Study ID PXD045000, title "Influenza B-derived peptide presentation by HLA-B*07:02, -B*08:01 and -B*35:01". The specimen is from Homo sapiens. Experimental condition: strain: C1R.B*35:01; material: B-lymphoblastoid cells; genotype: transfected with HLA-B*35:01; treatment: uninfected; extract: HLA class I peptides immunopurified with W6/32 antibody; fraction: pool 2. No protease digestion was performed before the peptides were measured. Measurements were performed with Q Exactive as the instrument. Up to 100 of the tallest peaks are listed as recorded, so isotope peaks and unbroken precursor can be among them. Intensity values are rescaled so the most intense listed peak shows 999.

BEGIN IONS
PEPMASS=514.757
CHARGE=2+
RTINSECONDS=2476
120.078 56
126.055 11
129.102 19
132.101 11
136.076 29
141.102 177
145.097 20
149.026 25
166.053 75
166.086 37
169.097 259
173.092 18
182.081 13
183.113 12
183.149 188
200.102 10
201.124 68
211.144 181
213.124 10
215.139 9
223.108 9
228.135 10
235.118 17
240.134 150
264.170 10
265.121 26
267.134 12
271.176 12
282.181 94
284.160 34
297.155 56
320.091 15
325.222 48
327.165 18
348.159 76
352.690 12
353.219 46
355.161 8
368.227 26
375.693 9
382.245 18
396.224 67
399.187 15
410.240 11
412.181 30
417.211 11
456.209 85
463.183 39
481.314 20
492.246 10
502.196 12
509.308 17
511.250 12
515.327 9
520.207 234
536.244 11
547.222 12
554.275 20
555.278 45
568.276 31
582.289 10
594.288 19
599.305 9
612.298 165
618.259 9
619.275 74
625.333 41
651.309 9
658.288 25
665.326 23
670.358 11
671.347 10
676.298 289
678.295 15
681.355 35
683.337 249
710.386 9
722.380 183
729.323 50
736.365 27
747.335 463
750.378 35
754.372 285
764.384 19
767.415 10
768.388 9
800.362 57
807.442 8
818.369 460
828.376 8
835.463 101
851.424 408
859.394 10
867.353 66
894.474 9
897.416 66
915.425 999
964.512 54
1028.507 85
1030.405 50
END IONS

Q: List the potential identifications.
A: IPAAGSEGAAGQ (confidence 0.99)

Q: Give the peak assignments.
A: y11 at 915.425, y9 at 747.335, y10 at 818.369, y8 at 676.298, b9 at 754.372, int PA at 169.097, b8 at 683.337, a2 at 183.149, b2 at 211.144, int PA-CO at 141.102, int PAA at 240.134, b3 at 282.181, prec at 1028.507, y7 at 619.275, y11-H2O at 897.416, y10-H2O at 800.362, int PAAG at 297.155, y9-H2O at 729.323, a4 at 325.222, b4 at 353.219, b9-H2O at 736.365, y8-H2O at 658.288, b8-H2O at 665.326, a5 at 382.245, b5 at 410.240, int AAG at 200.102, b3-H2O at 264.170

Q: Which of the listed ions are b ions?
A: b2, b3, b4, b5, b8 and b9.